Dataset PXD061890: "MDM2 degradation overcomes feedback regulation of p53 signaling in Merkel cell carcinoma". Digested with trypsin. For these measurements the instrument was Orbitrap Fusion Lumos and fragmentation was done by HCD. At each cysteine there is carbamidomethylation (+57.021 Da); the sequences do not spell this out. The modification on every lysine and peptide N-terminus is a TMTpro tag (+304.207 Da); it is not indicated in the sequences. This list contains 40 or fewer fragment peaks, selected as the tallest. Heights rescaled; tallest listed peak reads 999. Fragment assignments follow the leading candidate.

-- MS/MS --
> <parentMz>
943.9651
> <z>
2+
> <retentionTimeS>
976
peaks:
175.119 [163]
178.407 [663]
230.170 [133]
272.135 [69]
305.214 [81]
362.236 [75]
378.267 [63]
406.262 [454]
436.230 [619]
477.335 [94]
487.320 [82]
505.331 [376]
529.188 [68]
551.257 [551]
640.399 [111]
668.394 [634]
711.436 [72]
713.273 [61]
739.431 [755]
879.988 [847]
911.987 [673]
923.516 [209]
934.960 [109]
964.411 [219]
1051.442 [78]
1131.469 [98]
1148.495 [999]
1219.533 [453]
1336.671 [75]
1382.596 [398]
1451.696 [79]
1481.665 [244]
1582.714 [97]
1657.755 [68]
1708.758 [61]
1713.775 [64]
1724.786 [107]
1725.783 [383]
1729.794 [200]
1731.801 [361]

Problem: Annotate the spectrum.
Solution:
y1 +R	175.12
y3 +FN	436.23
y4 +D	551.26
y8	964.41
y9 +S	1051.44
y10 +P	1148.50
y11 +A	1219.53
y12 +Y	1382.60
y13 +V	1481.67
b1 +T	406.26
b2 +V	505.33
b3 +Y	668.39
b4 +A	739.43
b6 +PS	923.52
b10	1336.67
b11 +D	1451.70
y2-NH3	272.14
y10-NH3	1131.47
b2-H2O	487.32
a1	378.27
a2	477.34
a3	640.40
a4	711.44
prec-H2O++	934.96
PNSDD internal	529.19
tag ion	305.21

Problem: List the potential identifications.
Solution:
1. TVYAPSPNSDDFNR | confident, 99%

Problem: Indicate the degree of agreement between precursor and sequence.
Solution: Theory gives m/z 943.9638; the error is then +1.4 ppm.

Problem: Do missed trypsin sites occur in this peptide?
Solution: None.

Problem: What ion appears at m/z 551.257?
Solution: The peak at m/z 551.257 is assigned to y4, which represents the last 4 residues (DFNR), charge 1+.

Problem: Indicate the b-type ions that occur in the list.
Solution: b1, b2, b3, b4, b6, b10 and b11.